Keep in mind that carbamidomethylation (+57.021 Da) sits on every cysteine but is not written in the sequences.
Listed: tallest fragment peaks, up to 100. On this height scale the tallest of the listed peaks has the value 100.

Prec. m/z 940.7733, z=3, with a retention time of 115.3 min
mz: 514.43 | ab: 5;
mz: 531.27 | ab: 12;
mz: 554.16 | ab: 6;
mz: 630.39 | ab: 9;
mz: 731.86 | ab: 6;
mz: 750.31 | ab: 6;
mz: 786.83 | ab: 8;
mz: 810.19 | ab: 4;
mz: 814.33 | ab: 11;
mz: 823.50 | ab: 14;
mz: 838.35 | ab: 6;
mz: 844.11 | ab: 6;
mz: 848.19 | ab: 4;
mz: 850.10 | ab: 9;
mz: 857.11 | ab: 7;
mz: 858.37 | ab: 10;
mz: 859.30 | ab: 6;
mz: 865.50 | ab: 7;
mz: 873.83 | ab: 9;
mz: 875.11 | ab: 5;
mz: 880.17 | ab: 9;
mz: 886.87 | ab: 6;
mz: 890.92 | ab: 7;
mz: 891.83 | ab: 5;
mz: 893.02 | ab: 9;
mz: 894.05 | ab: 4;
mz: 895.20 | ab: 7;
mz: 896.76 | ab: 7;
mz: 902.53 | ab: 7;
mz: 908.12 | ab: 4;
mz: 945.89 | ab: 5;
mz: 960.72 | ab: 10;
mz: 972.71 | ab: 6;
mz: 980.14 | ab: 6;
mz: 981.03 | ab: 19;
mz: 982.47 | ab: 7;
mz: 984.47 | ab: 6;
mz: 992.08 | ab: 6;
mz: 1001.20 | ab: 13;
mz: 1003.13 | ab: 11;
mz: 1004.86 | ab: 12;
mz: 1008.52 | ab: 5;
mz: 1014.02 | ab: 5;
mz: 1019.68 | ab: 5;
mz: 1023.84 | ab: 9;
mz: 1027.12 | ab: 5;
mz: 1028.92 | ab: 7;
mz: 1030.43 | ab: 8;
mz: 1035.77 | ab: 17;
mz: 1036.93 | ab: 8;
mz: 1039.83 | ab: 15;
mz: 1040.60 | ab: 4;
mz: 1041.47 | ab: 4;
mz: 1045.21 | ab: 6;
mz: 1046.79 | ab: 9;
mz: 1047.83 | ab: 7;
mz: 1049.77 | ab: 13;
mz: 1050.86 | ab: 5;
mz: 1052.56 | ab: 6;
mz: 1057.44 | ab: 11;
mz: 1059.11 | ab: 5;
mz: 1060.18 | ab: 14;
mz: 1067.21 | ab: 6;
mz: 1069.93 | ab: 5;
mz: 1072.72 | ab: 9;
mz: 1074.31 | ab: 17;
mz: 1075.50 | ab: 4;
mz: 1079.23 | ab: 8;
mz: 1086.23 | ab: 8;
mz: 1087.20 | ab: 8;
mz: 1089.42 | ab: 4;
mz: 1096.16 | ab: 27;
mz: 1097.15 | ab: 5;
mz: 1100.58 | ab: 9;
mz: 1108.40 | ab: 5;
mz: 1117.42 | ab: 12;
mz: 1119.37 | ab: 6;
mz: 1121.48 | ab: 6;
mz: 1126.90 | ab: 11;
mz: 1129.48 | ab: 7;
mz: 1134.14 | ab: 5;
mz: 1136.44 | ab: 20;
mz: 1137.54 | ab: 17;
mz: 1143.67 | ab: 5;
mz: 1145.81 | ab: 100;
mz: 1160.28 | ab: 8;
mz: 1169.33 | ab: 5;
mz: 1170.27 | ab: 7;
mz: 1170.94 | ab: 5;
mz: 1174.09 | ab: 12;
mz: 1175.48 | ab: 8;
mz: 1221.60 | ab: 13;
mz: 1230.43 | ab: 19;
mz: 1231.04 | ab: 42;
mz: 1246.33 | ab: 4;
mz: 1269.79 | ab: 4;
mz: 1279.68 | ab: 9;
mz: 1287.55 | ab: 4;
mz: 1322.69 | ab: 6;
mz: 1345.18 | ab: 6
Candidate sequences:
- DVGCGVGGPAREITEFTGCNLVGLNNN: 99%
Modifications: only the fixed ones; Chemical formula: C116H186N36O42S2; Theoretical neutral mass: 2819.2967 Da; Backbone bonds with an ion: 10 of 26; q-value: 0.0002; Order not shown by the fragments: D1-V6, P9-E15, G18-N20
Assigned peaks: 531.27 y5; 630.39 y6; 823.50 b16 2+; 873.83 b17 2+; 1039.83 b20 2+; 1057.44 y10-NH3; 1060.18 y19 2+; 1074.31 y10; 1075.50 y10 13C; 1087.20 b21-H2O 2+; 1096.16 b21 2+; 1117.42 y21 2+; 1145.81 b22 2+; 1174.09 b23 2+; 1175.48 y11; 1221.60 b24-H2O 2+; 1231.04 b24 2+; 1322.69 y12

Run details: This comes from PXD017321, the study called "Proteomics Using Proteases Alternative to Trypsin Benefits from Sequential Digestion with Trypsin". Sample: Schizosaccharomyces pombe OY26. Precursors were fragmented using CID; instrument: LTQ Orbitrap Elite. The fragment scans are low resolution (about ±0.5 m/z).